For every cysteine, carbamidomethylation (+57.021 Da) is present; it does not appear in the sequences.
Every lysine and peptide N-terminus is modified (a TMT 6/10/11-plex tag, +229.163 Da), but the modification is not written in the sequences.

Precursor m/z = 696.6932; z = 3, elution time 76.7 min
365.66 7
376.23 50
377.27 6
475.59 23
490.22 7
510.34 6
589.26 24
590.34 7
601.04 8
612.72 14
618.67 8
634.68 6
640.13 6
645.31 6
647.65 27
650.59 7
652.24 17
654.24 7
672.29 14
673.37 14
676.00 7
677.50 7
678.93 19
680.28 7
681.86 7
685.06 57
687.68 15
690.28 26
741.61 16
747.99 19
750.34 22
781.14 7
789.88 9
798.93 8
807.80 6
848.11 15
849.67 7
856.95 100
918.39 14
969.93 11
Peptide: LS(ph)PSTDSSSNLTNVK [likely, 70%]; alternatively LSPSTDSSS(ph)NLTNVK [unlikely, 5%]; alternatively LSPSTDS(ph)SSNLTNVK [unlikely, 5%]; alternatively LSPS(ph)TDSSSNLTNVK [unlikely, 5%]
Neutral mass: 2087.058 Da
Fragment assignments, assuming the first:
365.66 7 ?
376.23 50 y1
377.27 6 y1 iso1
475.59 23 ?
490.22 7 b7-H2O^2
510.34 6 b2
589.26 24 y3 or b3-H2O
590.34 7 ?
601.04 8 ?
612.72 14 ?
618.67 8 ?
634.68 6 ?
640.13 6 ?
645.31 6 ?
647.65 27 y10^2
650.59 7 ?
652.24 17 ?
654.24 7 ?
672.29 14 y4-H2O
673.37 14 y4-NH3
676.00 7 ?
677.50 7 ?
678.93 19 ?
680.28 7 ?
681.86 7 ?
685.06 57 ?
687.68 15 ?
690.28 26 y4
741.61 16 y12^2 or b12-H2O^2
747.99 19 ?
750.34 22 b12^2
781.14 7 ?
789.88 9 y13^2
798.93 8 ?
807.80 6 ?
848.11 15 b14-H2O^2
849.67 7 ?
856.95 100 b14^2
918.39 14 ?
969.93 11 ?

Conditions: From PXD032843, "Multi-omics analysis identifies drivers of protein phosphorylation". The sample was prepared from Mus musculus. The protein sample was treated with trypsin for digestion. Acquired with CID fragmentation. Fragments were measured at unit resolution, so match them within 0.5 m/z.